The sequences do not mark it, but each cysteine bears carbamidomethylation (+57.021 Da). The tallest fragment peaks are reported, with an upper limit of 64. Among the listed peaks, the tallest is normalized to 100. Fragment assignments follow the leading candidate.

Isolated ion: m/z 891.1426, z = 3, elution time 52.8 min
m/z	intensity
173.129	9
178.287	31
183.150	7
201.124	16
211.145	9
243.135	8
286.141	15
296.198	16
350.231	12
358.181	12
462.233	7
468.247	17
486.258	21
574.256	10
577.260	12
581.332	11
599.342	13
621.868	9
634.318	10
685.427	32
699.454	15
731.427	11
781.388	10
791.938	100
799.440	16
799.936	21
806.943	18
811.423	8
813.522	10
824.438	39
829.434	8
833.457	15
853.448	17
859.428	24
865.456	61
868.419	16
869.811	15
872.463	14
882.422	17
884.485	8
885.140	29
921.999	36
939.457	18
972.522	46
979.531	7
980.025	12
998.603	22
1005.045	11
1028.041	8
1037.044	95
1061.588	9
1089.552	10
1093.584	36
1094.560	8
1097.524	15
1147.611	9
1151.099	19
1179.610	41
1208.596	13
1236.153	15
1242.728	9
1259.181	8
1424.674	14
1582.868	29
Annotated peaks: none made
Match: unassigned

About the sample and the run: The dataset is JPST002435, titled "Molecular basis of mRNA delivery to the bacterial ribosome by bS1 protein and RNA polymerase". Source organism: Escherichia coli. Sample conditions: fraction: peptide SEC fraction 6. The protease here was trypsin. Instrument used: Orbitrap Fusion Lumos. Fragmentation used: HCD.